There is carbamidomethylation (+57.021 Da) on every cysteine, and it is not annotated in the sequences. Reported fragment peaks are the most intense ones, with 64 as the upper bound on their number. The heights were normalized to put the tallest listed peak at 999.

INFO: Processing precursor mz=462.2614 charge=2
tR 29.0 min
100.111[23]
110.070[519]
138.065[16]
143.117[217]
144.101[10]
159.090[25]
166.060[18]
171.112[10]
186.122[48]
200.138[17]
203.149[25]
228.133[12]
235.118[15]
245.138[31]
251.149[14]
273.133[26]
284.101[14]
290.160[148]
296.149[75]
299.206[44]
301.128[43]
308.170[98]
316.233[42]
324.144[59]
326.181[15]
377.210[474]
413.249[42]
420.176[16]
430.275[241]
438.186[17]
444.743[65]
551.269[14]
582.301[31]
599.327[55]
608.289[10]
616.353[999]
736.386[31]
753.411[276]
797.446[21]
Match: GIHWNIR(me2) (0.90)
Precursor error: -5.9 ppm
Cleavages seen: 5 of 6
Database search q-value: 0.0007
Species: Flavobacterium johnsoniae
Order not shown by the fragments: G1-I2
Peak identities: 203.149 = y1 +R(me2), 316.233 = y2 +I, 430.275 = y3 +N, 616.353 = y4 +W, 753.411 = y5 +H, 377.210 = y5^2, 171.112 = b2 +GI, 308.170 = b3 +H, 608.289 = b5 +WN, 186.122 = y1-17, 299.206 = y2-17, 413.249 = y3-17, 599.327 = y4-17, 736.386 = y5-17, 290.160 = b3-18, 143.117 = a2, 200.138 = int NI-28, 228.133 = int NI, 251.149 = int IH, 273.133 = int WN-28, 296.149 = int HW-28, 301.128 = int WN, 324.144 = int HW, 438.186 = int HWN, 551.269 = int IHWN, 110.070 = Imm-H, 159.090 = Imm-W

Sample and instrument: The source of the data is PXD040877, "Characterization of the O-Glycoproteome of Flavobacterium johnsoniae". The sample was taken from Flavobacterium johnsoniae UW101. Recorded for this sample: strain: UW101; material: soluble fraction; extract: SDS-PAGE gel bands, trypsin digest. Protease used: trypsin. The data come from Orbitrap Fusion Lumos.